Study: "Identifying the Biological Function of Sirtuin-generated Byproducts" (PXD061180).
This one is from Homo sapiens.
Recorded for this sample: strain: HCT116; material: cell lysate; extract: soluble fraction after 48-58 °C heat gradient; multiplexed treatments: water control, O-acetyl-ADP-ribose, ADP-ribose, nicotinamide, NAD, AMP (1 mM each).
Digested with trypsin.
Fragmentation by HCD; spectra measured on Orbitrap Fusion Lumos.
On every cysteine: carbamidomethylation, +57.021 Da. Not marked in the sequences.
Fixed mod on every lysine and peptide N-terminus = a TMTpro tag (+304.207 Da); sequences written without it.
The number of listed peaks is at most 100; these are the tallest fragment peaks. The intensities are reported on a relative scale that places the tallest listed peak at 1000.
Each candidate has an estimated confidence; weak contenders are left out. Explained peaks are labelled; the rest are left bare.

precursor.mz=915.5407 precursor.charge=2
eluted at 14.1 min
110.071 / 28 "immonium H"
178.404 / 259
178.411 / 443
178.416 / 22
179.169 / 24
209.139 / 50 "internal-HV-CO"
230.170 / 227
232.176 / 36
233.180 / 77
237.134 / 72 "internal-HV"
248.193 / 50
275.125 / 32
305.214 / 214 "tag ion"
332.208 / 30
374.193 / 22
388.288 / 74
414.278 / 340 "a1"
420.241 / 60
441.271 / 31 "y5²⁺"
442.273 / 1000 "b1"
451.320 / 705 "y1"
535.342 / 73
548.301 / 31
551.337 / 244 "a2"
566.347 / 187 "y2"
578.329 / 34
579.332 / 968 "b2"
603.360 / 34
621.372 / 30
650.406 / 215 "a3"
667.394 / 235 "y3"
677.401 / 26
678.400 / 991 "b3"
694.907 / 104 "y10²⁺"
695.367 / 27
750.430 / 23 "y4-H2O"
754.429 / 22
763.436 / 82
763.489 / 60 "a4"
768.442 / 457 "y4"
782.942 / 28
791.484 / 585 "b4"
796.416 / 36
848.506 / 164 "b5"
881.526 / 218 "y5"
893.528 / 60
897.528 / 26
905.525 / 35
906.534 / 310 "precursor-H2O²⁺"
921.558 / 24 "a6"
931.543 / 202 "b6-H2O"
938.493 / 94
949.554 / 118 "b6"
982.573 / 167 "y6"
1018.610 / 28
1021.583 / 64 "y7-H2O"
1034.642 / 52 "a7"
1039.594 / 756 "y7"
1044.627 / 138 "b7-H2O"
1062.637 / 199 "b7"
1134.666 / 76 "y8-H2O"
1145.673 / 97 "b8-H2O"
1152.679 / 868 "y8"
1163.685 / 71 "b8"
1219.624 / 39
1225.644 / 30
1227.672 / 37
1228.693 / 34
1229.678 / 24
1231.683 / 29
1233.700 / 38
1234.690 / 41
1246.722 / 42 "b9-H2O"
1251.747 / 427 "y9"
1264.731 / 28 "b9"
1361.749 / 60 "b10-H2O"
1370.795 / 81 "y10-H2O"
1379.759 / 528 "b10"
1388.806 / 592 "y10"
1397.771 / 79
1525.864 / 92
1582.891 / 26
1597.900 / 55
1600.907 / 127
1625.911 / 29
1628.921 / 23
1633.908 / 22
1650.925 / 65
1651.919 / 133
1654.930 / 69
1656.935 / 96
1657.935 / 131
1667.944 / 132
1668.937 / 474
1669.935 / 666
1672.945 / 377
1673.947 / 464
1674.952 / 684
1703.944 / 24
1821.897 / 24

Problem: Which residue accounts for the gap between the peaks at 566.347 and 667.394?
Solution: For a gap of 101.047, the match is threonine (T), with residue mass 101.048.

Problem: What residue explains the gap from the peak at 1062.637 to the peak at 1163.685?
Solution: The residue matching the gap of 101.048 is threonine (T), residue mass 101.048.

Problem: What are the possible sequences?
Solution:
  HHVLGTITTDK: 99%

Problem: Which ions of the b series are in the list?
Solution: b1, b2, b3, b4, b5, b6, b7, b8, b9 and b10.

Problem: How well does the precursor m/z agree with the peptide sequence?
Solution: The calculated m/z comes out at 915.5401, for an error of +0.7 ppm.

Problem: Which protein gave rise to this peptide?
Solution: BOS complex subunit NOMO1 (NOMO1, Q15155), residues 666 to 676 (not unique: other genes encoding it, 2).